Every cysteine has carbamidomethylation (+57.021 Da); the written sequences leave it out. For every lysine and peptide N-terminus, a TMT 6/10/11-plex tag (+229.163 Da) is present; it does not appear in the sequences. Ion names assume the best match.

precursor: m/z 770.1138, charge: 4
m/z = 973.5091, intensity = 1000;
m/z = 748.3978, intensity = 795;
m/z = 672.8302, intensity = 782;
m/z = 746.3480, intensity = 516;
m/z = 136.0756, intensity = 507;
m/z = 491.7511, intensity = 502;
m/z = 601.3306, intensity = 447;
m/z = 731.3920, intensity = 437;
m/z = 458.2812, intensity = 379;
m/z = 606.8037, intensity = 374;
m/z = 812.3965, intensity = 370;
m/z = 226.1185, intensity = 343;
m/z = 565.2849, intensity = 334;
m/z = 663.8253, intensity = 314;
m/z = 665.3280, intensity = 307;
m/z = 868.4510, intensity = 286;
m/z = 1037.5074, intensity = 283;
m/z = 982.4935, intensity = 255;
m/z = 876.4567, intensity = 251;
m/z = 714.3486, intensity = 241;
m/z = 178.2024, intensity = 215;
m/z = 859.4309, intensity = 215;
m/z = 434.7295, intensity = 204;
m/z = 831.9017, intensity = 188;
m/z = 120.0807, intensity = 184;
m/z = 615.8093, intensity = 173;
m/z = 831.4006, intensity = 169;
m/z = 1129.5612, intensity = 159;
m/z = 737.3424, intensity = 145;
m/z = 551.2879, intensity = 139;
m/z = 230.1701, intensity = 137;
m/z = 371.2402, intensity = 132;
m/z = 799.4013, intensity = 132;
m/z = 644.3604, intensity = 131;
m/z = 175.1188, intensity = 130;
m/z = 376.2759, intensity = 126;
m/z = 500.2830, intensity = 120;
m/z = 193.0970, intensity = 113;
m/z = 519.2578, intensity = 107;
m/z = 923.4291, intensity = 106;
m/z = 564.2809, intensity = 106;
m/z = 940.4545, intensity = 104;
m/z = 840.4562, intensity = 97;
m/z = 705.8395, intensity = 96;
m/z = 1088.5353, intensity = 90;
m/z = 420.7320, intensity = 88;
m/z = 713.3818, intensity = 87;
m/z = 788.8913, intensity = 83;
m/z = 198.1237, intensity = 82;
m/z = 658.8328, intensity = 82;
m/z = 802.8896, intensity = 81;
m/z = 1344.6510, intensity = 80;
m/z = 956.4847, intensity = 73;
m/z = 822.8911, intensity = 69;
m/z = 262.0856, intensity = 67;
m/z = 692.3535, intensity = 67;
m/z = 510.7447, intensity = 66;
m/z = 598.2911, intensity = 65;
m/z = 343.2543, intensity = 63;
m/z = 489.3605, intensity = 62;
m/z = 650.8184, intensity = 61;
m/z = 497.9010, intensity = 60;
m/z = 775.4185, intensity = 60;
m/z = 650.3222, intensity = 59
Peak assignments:
y1	175.1188
y4	564.2809
y5	665.3280
y6	812.3965
y7	940.4545
y8	1037.5074
y8^2	519.2578
y12^2	737.3424
b1	343.2543
b2	458.2812
b3	644.3604
b4	731.3920
b5	868.4510
b5^2	434.7295
b6	982.4935
b6^2	491.7511
b7	1129.5612
b7^2	565.2849
b8^2	615.8093
b9	1344.6510
b9^2	672.8302
b10^2	746.3480
b11^2	802.8896
b12^2	831.4006
y3-CH4SO	371.2402
y4-CH4SO	500.2830
y5-CH4SO	601.3306
y6-CH4SO	748.3978
y7-CH4SO	876.4567
y7-NH3	923.4291
y8-CH4SO	973.5091
y8-NH3^2	510.7447
y9-CH4SO	1088.5353
b4-H2O	713.3818
b8-H2O^2	606.8037
b9-H2O^2	663.8253
b12-NH3^2	822.8911
a5	840.4562
int(PQ-CO)	198.1237
int(PQ)	226.1185
int(NM(ox))	262.0856
Imm-F	120.0807
Imm-Y	136.0756
cleaved tag	230.1701
b12^2 iso1	831.9017
Best candidate: LDWSHNFTNM(ox)LGYTDPQFTELM(ox)R
Confidence in the match: 99%
Modified residues: oxidation on M10 and oxidation on M22
Formula: C134[13C]4H202N33[15N]O42S2
Mass error: -0.0 ppm
Share of listed intensity explained: 85%
Bonds covered: 18 of 22
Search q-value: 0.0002
Measured neutral mass: 3076.426 Da
Stretches of unproven order: Y13-D15, E20-M22

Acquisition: The sample was prepared from Mus musculus. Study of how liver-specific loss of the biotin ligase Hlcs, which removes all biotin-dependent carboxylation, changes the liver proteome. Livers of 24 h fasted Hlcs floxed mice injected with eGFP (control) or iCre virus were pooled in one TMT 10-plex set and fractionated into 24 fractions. Experimental condition: run type: fraction series; material: liver; genotype: Hlcs floxed; time: 24 h fasted; tmt mix: eGFP-injected control and iCre-injected Hlcs liver knockout; fraction: 7. Proteins were proteolysed with trypsin. For these measurements the instrument was Orbitrap Fusion Lumos and fragmentation was done by HCD.